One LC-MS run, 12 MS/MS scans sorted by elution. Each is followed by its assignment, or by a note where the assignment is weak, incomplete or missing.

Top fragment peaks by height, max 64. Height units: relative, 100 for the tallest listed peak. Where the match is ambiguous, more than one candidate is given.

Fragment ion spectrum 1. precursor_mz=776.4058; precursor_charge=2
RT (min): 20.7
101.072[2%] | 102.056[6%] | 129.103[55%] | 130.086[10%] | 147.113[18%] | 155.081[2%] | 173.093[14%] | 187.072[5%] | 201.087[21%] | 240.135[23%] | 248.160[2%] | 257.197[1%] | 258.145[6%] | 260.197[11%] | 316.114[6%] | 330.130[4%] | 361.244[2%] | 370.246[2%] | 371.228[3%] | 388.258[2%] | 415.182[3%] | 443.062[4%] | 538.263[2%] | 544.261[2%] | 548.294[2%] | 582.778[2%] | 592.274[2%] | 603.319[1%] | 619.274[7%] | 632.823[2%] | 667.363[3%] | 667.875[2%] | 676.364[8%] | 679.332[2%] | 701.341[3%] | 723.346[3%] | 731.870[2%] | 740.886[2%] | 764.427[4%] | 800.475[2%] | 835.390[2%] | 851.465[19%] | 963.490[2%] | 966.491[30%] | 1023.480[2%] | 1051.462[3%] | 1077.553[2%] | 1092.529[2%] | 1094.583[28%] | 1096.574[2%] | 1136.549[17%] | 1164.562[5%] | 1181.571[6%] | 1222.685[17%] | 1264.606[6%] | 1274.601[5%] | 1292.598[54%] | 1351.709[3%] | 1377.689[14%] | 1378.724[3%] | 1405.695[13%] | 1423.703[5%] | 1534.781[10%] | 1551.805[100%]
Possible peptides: no confident match

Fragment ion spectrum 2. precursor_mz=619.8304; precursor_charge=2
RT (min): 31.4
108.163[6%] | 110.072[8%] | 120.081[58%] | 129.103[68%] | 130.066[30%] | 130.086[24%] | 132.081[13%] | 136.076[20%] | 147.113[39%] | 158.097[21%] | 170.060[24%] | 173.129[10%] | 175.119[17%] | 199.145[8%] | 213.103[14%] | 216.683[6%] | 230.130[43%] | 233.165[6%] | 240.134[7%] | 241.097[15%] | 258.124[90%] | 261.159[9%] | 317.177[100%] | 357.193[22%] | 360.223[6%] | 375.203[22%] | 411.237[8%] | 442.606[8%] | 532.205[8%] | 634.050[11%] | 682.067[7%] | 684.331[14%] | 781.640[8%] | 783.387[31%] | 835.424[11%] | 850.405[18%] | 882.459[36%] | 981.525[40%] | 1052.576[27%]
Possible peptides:
* WAVVVASDNKK and a sodium ion in place of a proton (+21.982 Da), position not fixed by the fragments (confidence 0.90)
Explained peaks:
147.11 y1
684.33 y6
783.39 y7
882.46 y8
981.53 y9
1052.58 y10
258.12 b2
357.19 b3
850.41 b8
129.10 y1-H2O
130.09 y1-NH3
230.13 a2
199.15 internal VV

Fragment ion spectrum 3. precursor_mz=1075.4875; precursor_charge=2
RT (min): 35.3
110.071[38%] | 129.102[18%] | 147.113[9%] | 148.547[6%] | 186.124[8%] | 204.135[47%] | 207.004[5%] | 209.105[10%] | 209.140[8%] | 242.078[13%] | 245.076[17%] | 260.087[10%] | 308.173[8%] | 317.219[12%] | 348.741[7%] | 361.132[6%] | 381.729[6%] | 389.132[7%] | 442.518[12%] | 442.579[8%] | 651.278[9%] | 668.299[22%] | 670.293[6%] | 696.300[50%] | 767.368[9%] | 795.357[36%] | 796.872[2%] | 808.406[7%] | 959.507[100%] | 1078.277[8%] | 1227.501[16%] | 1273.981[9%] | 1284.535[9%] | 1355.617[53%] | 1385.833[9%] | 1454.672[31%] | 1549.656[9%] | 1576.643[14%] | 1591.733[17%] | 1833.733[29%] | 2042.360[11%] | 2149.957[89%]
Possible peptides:
* GSDEVAHVASVSANNDEEIGK with a sodium ion in place of a proton (+21.982 Da) (unlocalised) (confidence 0.40)
Explained peaks:
147.11 y1
204.14 y2
317.22 y3
1355.62 y13
1454.67 y14
1591.73 y15
260.09 b3
389.13 b4
696.30 b7
795.36 b8
1833.73 b18
129.10 y1-H2O
186.12 y2-H2O
242.08 b3-H2O
668.30 a7
767.37 a8
2149.96 prec
209.11 internal AH
245.08 internal DE
308.17 internal VAH
110.07 immonium H

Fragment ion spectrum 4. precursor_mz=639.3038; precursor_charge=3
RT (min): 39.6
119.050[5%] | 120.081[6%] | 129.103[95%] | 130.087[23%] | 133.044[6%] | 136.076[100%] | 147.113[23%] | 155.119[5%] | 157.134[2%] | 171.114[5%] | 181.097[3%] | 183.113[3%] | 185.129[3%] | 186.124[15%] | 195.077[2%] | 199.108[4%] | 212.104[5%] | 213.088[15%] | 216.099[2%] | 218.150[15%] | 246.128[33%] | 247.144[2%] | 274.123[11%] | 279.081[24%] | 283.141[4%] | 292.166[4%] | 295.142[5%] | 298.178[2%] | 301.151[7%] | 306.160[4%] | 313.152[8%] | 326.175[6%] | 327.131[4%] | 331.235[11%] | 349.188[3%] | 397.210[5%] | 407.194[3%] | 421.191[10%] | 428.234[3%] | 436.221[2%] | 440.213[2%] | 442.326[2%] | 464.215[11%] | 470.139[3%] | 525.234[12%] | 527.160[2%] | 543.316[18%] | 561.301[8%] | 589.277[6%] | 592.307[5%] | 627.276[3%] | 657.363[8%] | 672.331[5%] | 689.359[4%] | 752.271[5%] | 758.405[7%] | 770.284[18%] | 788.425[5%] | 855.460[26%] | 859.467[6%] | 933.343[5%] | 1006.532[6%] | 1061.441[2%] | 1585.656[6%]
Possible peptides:
* C(pyrocam)YYGKDYKPTNPDIAK (confidence 0.70)
Explained peaks:
147.11 y1
218.15 y2
331.24 y3
543.32 y5
657.36 y6
758.41 y7
855.46 y8
428.23 y8^2+
470.14 b3
527.16 b4
770.28 b6
933.34 b7
1061.44 b8
1585.66 b13
129.10 y1-H2O
130.09 y1-NH3
752.27 b6-H2O
279.08 a2
157.13 internal IA-CO
171.11 internal PT-CO
181.10 internal PT-H2O
185.13 internal IA
186.12 internal GK
199.11 internal PT
212.10 internal NP
213.09 internal PD
216.10 internal TN
292.17 internal YK
295.14 internal PTN-H2O
301.15 internal GKD
313.15 internal PTN
326.18 internal PDI
327.13 internal NPD
349.19 internal YGK
397.21 internal PDIA
407.19 internal KDY
440.21 internal NPDI
464.22 internal YGKD
525.23 internal PTNPD
136.08 immonium Y

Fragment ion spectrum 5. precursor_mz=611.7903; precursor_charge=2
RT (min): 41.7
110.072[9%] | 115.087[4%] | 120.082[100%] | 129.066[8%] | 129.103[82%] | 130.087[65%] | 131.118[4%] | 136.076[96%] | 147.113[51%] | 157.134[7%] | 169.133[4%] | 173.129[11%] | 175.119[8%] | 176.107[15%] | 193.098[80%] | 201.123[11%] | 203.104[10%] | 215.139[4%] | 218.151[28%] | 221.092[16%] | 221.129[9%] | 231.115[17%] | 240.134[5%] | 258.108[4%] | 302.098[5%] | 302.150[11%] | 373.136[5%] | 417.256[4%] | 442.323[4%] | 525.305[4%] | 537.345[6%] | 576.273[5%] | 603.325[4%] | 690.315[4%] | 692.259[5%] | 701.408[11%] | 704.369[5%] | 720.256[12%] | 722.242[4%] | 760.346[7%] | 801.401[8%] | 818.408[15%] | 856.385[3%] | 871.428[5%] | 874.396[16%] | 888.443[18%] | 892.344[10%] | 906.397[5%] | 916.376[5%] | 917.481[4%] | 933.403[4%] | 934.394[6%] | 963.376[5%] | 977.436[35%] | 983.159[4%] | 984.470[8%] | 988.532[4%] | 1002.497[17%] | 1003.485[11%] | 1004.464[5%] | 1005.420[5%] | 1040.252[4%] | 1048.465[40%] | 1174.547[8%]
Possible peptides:
* GYNSFEITAAK plus a sodium ion in place of a proton (+21.982 Da), site not determined (confidence 0.90)
Explained peaks:
147.11 y1
218.15 y2
801.40 y7
888.44 y8
1002.50 y9
221.09 b2
720.26 b6
934.39 b8
1005.42 b9
129.10 y1-H2O
130.09 y1-NH3
201.12 y2-NH3
871.43 y8-NH3
984.47 y9-H2O
916.38 b8-H2O
193.10 a2
906.40 a8
977.44 a9
215.14 internal IT
120.08 immonium F
136.08 immonium Y

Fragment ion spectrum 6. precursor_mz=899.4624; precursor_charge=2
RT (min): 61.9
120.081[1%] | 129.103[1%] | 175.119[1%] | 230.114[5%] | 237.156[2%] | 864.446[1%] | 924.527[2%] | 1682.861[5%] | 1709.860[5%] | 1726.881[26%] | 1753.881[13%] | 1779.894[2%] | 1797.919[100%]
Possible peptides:
* TQLETFNEIVQLNRA with a sodium ion in place of a proton (+21.982 Da); the site is not settled (confidence 0.40)
Explained peaks:
230.11 b2
924.53 y8-H2O
1797.92 prec
120.08 immonium F

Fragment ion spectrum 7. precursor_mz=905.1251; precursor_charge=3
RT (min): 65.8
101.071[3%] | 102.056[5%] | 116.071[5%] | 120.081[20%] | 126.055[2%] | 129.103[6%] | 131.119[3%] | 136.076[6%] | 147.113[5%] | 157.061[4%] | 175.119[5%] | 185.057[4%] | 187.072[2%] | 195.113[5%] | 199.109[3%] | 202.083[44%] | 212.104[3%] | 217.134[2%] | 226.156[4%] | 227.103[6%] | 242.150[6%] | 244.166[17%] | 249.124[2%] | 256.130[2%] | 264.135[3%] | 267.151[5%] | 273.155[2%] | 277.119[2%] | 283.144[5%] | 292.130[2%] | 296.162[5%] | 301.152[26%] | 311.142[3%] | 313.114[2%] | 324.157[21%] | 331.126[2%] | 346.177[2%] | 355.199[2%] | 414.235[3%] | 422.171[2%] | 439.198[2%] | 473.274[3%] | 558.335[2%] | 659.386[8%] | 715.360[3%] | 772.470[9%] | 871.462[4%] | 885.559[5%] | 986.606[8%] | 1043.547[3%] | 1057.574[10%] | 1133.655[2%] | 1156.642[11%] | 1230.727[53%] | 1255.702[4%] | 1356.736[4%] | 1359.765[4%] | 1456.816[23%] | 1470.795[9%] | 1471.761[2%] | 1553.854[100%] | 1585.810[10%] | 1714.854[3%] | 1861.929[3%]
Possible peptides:
* SNVLQYFFEN(deam)NTVVSVRPSGTEPK (confidence 0.80)
* SNVLQYFFENN(deam)TVVSVRPSGTEPK (confidence 0.20)
The fragments leave the site open.
Explained peaks for the first candidate:
147.11 y1
244.17 y2
715.36 y7
871.46 y8
1057.57 y10
1156.64 y11
1255.70 y12
1356.74 y13
1470.80 y14
1585.81 y15
1714.85 y16
1861.93 y17
202.08 b2
301.15 b3
414.24 b4
129.10 y1-H2O
226.16 y2-H2O
355.20 y3-H2O
185.06 b2-NH3
283.14 b3-H2O
273.16 a3
313.11 internal N(deam)NT-H2O
331.13 internal N(deam)NT
439.20 internal QYF
101.07 immonium Q
102.06 immonium E
120.08 immonium F
136.08 immonium Y

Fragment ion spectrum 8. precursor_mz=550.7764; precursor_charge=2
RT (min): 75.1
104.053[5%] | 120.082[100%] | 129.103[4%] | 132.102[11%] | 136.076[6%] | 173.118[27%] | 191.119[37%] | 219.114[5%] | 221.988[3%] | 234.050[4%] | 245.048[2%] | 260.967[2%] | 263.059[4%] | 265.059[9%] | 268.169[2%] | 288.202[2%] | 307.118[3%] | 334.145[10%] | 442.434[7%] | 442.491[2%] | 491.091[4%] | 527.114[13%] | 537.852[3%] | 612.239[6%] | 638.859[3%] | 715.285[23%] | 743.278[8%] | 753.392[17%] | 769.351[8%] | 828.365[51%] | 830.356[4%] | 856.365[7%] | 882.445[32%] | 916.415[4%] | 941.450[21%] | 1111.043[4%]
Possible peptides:
* AFENQMLLL with a sodium ion in place of a proton (+21.982 Da) (unlocalised) (confidence 0.90)
Explained peaks:
132.10 y1
882.45 y7
219.11 b2
612.24 b5
743.28 b6
856.37 b7
191.12 a2
715.29 a6
828.37 a7
104.05 immonium M
120.08 immonium F

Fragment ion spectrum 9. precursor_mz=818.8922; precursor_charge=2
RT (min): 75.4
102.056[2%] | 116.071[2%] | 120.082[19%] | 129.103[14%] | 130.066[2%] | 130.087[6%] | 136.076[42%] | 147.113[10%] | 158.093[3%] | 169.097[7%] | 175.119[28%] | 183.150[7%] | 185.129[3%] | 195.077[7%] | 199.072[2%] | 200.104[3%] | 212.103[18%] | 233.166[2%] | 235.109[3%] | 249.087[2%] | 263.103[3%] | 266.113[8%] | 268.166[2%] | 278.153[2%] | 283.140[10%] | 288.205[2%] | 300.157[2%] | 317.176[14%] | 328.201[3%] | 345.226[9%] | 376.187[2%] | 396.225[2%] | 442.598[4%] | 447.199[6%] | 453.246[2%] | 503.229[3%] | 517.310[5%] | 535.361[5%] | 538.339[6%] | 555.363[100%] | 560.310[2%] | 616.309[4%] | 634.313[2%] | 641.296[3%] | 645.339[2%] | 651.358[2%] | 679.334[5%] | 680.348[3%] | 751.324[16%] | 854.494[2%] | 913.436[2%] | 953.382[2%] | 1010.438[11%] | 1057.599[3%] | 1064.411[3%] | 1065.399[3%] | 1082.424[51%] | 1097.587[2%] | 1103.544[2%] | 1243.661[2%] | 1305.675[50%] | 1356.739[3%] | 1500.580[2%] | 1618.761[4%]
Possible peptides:
* ESDWGWAIDPIGLR, carrying a sodium ion in place of a proton (+21.982 Da) at an undetermined site (confidence 0.40)
Explained peaks:
175.12 y1
288.21 y2
345.23 y3
555.36 y5
560.31 y10^2+
1305.68 y11
1082.42 b9
158.09 y1-NH3
328.20 y3-NH3
538.34 y5-NH3
199.07 b2-H2O
1064.41 b9-H2O
102.06 a1
185.13 internal AI
268.17 internal PIG

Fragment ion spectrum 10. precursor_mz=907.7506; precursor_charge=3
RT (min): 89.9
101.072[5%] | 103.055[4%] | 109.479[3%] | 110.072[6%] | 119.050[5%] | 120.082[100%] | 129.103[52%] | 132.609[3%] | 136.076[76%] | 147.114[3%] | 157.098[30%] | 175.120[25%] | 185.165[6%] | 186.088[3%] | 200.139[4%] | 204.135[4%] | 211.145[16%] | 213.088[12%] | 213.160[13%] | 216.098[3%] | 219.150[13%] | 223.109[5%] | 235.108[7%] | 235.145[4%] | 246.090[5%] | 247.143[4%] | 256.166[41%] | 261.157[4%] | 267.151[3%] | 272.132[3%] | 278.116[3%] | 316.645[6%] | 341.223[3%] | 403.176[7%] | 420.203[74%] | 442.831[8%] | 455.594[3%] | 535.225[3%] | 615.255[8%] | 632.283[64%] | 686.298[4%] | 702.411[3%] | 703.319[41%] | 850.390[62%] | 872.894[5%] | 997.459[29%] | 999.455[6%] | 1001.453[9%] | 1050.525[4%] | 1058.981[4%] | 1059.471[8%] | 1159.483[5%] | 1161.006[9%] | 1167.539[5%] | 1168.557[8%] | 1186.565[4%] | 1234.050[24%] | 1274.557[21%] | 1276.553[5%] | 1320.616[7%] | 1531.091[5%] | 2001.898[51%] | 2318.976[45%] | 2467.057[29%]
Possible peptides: unknown

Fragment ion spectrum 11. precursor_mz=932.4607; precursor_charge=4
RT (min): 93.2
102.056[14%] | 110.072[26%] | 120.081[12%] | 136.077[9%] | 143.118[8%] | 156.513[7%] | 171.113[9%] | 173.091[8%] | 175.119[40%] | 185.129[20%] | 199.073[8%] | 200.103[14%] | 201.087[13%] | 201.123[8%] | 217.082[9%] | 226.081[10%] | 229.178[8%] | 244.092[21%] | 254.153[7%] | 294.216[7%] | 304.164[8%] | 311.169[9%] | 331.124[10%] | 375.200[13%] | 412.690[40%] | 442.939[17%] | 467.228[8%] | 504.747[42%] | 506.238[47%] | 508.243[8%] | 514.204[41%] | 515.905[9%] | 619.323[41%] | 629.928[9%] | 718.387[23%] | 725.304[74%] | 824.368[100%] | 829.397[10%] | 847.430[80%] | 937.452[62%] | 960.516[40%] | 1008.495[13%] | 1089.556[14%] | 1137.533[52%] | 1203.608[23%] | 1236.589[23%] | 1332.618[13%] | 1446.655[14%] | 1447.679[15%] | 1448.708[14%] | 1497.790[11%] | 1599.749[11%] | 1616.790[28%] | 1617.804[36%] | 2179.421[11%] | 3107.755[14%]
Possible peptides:
* HFDDPNVLAEVSENLGAAMVGINENEIEVIMAER picked at isotope +1 (confidence 0.80)
Explained peaks:
175.12 y1
304.16 y2
375.20 y3
506.24 y4
619.32 y5
718.39 y6
847.43 y7
960.52 y8
1089.56 y9
1203.61 y10
1616.79 y14
1599.75 y14-NH3
1236.59 y23-NH3^2+
200.10 internal GAA
311.17 internal PNV
331.12 internal SEN
102.06 immonium E
110.07 immonium H
120.08 immonium F
1617.80 y14 M+1

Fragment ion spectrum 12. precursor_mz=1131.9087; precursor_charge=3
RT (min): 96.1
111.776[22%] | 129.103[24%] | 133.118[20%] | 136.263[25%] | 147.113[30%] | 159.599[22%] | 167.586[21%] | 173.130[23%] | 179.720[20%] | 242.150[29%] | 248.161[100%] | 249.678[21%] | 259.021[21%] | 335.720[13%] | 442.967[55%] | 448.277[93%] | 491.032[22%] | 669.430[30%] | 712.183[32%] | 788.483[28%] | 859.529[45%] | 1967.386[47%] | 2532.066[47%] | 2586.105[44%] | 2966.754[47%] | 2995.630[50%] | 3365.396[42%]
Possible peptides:
* QLNGSIENQATNVAESSSSIEQM(ox)VANILSITK picked at isotope +1 (confidence 0.50)
Explained peaks:
147.11 y1
248.16 y2
448.28 y4
788.48 y7
859.53 y8
242.15 b2
129.10 y1-H2O

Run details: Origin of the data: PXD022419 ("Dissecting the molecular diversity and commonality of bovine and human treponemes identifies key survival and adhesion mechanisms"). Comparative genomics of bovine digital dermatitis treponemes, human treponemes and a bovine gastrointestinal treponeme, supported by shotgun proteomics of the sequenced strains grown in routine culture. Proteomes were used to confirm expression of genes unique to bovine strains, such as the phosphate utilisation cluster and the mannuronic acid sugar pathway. Conditions of this sample: material: cell pellet. The protein sample was treated with trypsin for digestion. Measured on Q Exactive.